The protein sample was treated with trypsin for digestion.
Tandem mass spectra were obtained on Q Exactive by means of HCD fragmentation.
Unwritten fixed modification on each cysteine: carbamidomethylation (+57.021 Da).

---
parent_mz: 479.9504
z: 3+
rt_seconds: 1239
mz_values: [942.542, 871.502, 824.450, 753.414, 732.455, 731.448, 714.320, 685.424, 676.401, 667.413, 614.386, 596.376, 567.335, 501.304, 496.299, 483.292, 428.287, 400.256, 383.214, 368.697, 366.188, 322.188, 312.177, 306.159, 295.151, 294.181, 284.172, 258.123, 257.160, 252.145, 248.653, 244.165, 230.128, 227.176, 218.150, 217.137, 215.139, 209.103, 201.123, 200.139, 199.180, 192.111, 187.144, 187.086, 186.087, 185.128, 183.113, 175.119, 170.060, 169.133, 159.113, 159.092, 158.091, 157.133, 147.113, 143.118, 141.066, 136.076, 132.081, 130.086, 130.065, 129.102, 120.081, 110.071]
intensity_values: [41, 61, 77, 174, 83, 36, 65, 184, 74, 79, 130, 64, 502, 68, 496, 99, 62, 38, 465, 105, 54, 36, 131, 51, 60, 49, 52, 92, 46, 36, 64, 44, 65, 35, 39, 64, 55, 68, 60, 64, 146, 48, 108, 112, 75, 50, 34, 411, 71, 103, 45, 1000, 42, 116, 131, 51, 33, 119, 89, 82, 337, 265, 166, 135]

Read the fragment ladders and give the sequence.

Precursor (3+) at m/z 479.9504: neutral mass 1436.829 Da.

With water plus a proton (19.018) as the starting point, the y ladder from the C-terminus reads:
y1 175.119: +156.101 = R
y2 312.177: +137.058 = H
y3 383.214: +71.037 = A
y4 496.299: +113.085 = L/I
y5 567.335: +71.036 = A
y6 753.414: +186.079 = W
y7 824.450: +71.036 = A
Mass difference, last y ion to MH+: 613.39 = an unread stretch

b series read N-terminus first; origin at a proton (1.007):
b? 400.256: +399.249 = an unread stretch
b? 501.304: +101.048 = T
b? 614.386: +113.082 = L/I
b? 685.424: +71.038 = A
b? 871.502: +186.078 = W
b? 942.542: +71.040 = A

Together the steps give <gap 399.249>TLAWALAHR, with each open stretch written as its mass. Any L could be I.

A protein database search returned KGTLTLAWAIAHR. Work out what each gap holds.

399.249 = KGTL (calculated 399.248)
Peptide mass: 1436.825 Da (calculated).

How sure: almost certain
Marked peaks: 159.092 (immonium W) | 567.335 (y5) | 496.299 (y4) | 383.214 (y3) | 175.119 (y1) | 685.424 (b7) | 753.414 (y6) | 110.071 (immonium H) | 312.177 (y2) | 614.386 (b6) | 157.133 (int. LA-CO) | 187.144 (int. TL-CO) | 368.697 (y6-NH3++) | 483.292 (b5-H2O) | 258.123 (int. AW) | 667.413 (b7-H2O) | 824.450 (y7) | 501.304 (b5) | 209.103 (int. AH) | 230.128 (int. AW-CO) | 596.376 (b6-H2O) | 248.653 (y4++) | 871.502 (b8) | 295.151 (y2-NH3) | 215.139 (int. TL) | 366.188 (y3-NH3) | 284.172 (y5++) | 185.128 (int. LA) | 192.111 (y3++) | 158.091 (y1-NH3) | 942.542 (b9) | 400.256 (b4) | 322.188 (int. IAH)